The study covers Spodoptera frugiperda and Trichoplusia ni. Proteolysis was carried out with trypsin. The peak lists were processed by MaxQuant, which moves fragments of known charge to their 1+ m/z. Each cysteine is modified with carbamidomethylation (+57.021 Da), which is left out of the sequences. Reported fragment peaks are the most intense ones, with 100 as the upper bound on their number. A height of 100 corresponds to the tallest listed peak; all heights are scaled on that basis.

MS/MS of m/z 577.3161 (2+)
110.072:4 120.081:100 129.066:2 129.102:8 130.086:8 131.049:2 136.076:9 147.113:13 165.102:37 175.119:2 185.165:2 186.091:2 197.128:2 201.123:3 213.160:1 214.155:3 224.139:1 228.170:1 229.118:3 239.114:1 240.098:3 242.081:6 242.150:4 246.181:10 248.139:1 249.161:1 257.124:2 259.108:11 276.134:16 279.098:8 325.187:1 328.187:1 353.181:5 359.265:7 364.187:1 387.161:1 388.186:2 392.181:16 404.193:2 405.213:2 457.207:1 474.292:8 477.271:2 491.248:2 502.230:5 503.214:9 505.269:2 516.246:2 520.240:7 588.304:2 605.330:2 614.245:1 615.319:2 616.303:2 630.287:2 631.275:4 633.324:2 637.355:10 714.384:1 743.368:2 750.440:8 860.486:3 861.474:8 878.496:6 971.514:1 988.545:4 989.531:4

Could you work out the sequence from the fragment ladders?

The precursor sits at m/z 577.3161 with charge 2+, so the neutral mass is 1152.618 Da.

y series from the C-terminal end, starting value H2O + H+ (19.018):
y1 147.113: +128.095 = K
y2 246.181: +99.068 = V
y3 359.265: +113.084 = L/I
y4 474.292: +115.027 = D
y5 637.355: +163.063 = Y
y6 750.440: +113.085 = L/I
y7 878.496: +128.056 = Q
From the last y ion up to MH+: 275.13 = tentatively F + Q, or K + M(+15.99), order unknown

b-ion ladder, read starting at the N-terminus, from a single proton (1.007):
b2 276.134: +275.127 = tentatively F + Q, or K + M(+15.99), order unknown
b3 404.193: +128.059 = Q

Reading, N- to C-terminus: [275.127]QLYDLVK (unresolved stretches are given as masses). L is written for L/I.

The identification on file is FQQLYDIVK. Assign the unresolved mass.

The gap of 275.127 is FQ, calculated 275.127.
Total: 1152.618 Da calculated, 1152.618 Da from the precursor.

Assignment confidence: 99%
Peaks accounted for:
120.081: immonium F
392.181: int(LYD)
276.134: b2
147.113: y1
259.108: b2-NH3
637.355: y5
246.181: y2
136.076: immonium Y
861.474: y7-NH3
129.102: y1-H2O
750.440: y6
130.086: y1-NH3
474.292: y4
279.098: int(YD)
359.265: y3
520.240: int(QLYD)
878.496: y7
988.545: y8-H2O
242.150: int(QL)
989.531: y8-NH3
860.486: y7-H2O
214.155: int(QL-CO)
201.123: int(DI-CO)
229.118: int(DI)
404.193: b3
505.269: int(LYDI)
257.124: int(QQ)
185.165: int(IV-CO)
491.248: int(YDIV)
405.213: int(QLY)
328.187: int(DIV)
228.170: y2-H2O
248.139: a2
213.160: int(IV)